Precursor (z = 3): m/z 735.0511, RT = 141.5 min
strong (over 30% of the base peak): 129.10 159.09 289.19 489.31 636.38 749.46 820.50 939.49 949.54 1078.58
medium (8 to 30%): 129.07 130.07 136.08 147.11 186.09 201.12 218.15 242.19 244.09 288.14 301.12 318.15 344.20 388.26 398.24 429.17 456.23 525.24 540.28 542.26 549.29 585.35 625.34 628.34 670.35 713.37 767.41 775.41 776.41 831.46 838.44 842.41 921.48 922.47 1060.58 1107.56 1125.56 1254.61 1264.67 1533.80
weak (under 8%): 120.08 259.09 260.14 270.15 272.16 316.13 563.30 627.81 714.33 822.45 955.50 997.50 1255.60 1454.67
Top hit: GADGQLKPATWEEALFTVAAK
Est. probability: 99%
Close rivals: -
Chemical formula: C100H155N25O31
Theoretical neutral mass: 2202.1321 Da
Precursor mass error: -0.3 ppm
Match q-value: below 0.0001
Source protein: NADH-ubiquinone oxidoreductase 75 kDa subunit, mitochondrial (nuo-5, Q9N4Y8)
Position in protein: 312-332
Observed mass: 2202.131 Da
Ions assigned: 120.08: imm(F) | 129.07: b2+ | 129.10: y1-H2O+ | 147.11: y1+ | 159.09: imm(W) | 186.09: GQ internal | 201.12: y2-NH3+ | 218.15: y2+ | 242.19: LK internal | 244.09: b3+ | 259.09: EE internal | 260.14: TW-CO internal | 270.15: PAT internal | 272.16: y3-NH3+ | 288.14: TW internal | 289.19: y3+ | 301.12: b4+ | 316.13: WE internal | 388.26: y4+ | 398.24: KPAT internal | 429.17: b5+ | 456.23: PATW internal | 489.31: y5+ | 525.24: b6-NH3+ | 542.26: b6+ | 563.30: b11++ | 627.81: b12++ | 636.38: y6+ | 670.35: b7+ | 749.46: y7+ | 767.41: b8+ | 820.50: y8+ | 822.45: y15-H2O++ | 831.46: y15++ | 838.44: b9+ | 921.48: b10-H2O+ | 922.47: b10-NH3+ | 939.49: b10+ | 949.54: y9+ | 1060.58: y10-H2O+ | 1078.58: y10+ | 1107.56: b11-H2O+ | 1125.56: b11+ | 1254.61: b12+ | 1264.67: y11+ | 1533.80: y14+

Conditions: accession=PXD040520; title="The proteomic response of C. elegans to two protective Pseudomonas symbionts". Sample origin: Caenorhabditis elegans. The study asks how two protective Pseudomonas isolates from the natural C. elegans microbiota change the host proteome. Wild-type worms were raised on peptone-free medium plates with lawns of P. lurida MYb11, P. fluorescens MYb115 or the control E. coli OP50, and were harvested as young adults, with four biological replicates per diet. Recorded for this sample: material: whole body; genotype: wild type; treatment: Pseudomonas lurida MYb11; time: 12 h post L4 (young adult); medium: peptone-free medium plates. Proteins were proteolysed with trypsin. Acquired on Orbitrap Fusion Lumos with HCD.